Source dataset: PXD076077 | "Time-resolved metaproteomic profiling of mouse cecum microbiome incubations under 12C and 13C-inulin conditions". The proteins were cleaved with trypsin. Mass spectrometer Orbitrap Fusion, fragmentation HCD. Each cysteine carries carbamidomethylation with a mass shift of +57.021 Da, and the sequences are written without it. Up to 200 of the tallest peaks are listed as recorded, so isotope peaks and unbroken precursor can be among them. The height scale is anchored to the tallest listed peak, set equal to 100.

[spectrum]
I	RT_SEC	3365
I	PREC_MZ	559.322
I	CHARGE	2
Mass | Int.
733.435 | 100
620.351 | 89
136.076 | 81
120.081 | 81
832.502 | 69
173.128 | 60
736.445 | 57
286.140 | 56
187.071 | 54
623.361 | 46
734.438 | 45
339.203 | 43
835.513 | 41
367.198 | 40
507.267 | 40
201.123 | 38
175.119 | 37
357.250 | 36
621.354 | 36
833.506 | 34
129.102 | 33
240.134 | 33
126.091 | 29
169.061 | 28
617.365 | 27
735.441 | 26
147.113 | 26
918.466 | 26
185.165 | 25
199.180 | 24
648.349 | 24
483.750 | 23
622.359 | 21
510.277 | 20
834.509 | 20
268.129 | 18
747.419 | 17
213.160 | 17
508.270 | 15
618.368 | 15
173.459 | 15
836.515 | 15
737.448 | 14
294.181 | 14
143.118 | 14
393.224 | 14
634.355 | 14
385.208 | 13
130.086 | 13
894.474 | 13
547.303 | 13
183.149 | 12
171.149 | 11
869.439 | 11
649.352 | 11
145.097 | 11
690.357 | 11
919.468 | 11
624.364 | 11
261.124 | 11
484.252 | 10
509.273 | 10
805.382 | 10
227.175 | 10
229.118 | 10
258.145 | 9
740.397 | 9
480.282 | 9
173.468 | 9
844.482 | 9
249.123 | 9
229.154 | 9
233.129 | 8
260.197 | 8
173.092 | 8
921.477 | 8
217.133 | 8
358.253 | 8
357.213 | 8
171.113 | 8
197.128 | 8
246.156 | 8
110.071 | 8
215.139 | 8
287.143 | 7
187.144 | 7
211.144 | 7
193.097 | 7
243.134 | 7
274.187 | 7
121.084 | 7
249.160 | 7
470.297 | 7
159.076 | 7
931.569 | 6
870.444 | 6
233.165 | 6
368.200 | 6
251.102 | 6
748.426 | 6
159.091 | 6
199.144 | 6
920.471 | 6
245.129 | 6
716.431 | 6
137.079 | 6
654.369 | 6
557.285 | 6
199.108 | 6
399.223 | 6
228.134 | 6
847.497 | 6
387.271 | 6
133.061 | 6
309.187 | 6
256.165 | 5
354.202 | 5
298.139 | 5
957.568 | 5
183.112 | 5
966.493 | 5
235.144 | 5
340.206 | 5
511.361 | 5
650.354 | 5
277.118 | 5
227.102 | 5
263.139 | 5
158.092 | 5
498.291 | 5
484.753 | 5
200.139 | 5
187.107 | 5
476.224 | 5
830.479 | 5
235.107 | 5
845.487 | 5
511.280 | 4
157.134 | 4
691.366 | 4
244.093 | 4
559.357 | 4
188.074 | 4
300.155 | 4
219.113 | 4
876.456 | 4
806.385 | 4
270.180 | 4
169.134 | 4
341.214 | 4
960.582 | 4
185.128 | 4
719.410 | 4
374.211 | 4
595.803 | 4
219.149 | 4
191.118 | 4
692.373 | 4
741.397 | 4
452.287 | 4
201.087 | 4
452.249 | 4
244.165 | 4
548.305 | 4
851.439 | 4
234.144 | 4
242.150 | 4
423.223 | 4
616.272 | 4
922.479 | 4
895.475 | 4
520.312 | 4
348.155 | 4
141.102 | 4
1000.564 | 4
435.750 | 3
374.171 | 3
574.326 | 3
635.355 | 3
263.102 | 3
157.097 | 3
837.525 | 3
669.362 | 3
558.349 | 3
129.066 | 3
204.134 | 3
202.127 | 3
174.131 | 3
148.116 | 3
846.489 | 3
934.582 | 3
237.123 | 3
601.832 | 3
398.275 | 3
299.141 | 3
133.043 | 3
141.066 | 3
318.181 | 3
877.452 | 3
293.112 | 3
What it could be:
#1 EGVVLLNFAR (confident)
Elemental formula: C51H84N14O14
Share of listed intensity explained: 37%
Bonds covered: 8 of 9
Annotated peaks:
mz,ion
120.08,F immonium
121.08,F immonium iso1
158.09,y1-NH3
159.08,a2
169.06,b2-H2O
175.12,y1
187.07,b2
188.07,b2 iso1
246.16,y2
256.17,internal GVV
258.15,a3
268.13,b3-H2O
286.14,b3
287.14,b3 iso1
357.21,a4
367.20,b4-H2O
368.20,b4-H2O iso1
385.21,b4
393.22,y3
470.30,a5
480.28,b5-H2O
498.29,b5
507.27,y4
508.27,y4 iso1
509.27,y4 iso2
620.35,y5
621.35,y5 iso1
622.36,y5 iso2
733.44,y6
734.44,y6 iso1
735.44,y6 iso2
832.50,y7
833.51,y7 iso1
834.51,y7 iso2
931.57,y8